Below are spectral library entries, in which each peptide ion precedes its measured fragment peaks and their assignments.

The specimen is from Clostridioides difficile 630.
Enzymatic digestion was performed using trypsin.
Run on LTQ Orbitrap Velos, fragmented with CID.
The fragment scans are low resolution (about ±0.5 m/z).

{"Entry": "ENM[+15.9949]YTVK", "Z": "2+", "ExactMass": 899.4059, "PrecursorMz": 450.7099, "m_z": [147.09, 175.07, 246.16, 255.08, 272.21, 347.22, 373.08, 391.32, 393.32, 401.05, 403.24, 405.28, 406.24, 407.47, 409.74, 418.00, 418.89, 423.30, 424.29, 428.07, 428.97, 432.59, 433.24, 434.32, 435.42, 438.65, 441.68, 442.63, 508.19, 510.32, 536.14, 611.34, 619.19, 629.37, 637.26, 657.34, 718.26, 726.37, 736.18], "rel": [4, 2, 5, 1, 1, 10, 9, 1, 14, 4, 1, 1, 2, 2, 15, 1, 2, 1, 1, 2, 3, 19, 15, 1, 1, 5, 100, 1, 4, 9, 3, 1, 3, 3, 4, 2, 11, 3, 2], "label": ["y1", "", "y2", "", "", "y3", "b3-H2O", "", "", "", "", "", "", "", "", "", "", "", "", "", "", "", "", "", "", "", "prec-H2O 2+", "", "", "y4", "b4-H2O", "", "", "", "b5-H2O", "y5", "", "a6", ""]}
Posterior probability: 99%